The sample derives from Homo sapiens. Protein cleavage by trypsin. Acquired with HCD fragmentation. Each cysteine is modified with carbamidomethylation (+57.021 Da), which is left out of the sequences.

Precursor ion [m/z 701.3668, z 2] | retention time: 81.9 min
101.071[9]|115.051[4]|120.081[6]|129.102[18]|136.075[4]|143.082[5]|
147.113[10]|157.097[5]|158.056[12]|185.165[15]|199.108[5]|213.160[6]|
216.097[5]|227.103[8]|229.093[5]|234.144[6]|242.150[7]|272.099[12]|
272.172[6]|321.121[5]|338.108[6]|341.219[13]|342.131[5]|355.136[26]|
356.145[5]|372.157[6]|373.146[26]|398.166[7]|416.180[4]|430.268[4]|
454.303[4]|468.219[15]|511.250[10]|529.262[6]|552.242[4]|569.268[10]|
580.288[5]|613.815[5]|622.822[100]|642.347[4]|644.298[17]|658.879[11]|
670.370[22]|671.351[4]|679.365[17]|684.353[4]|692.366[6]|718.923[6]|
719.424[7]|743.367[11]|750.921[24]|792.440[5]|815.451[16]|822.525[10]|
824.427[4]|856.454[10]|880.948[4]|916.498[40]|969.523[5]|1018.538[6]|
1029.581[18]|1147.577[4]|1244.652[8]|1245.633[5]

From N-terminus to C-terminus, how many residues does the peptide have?
12 residues long.

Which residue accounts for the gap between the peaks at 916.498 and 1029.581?
The two peaks differ by 113.083; this matches leucine or isoleucine (L/I), residue mass 113.084.

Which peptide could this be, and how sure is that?
[Carbamyl]-NNTLTLPEELSK [confident, 99%]

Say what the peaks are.
* 916.498 = y8+
* 355.136 = b3-H2O+
* 373.146 = b3+
* 1029.581 = y9+
* 129.102 = y1-H2O+
* 815.451 = y7+
* 468.219 = b4-H2O+
* 158.056 = b1+
* 272.099 = b2+
* 569.268 = b5-H2O+
* 147.113 = y1+
* 692.366 = p-H2O++
* 234.144 = y2+
* 356.145 = internal-PEE
* 684.353 = y6-H2O+

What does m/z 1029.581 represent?
You are looking at y9+ at m/z 1029.581, which corresponds to the last 9 residues (LTLPEELSK), charge 1+.

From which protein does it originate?
Zinc finger protein 644 (ZNF644, Q9H582), residues 69 to 80.

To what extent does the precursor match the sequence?
That is an error of +3.1 ppm, since the calculated m/z is 701.3646.

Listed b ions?
b1, b2 and b3.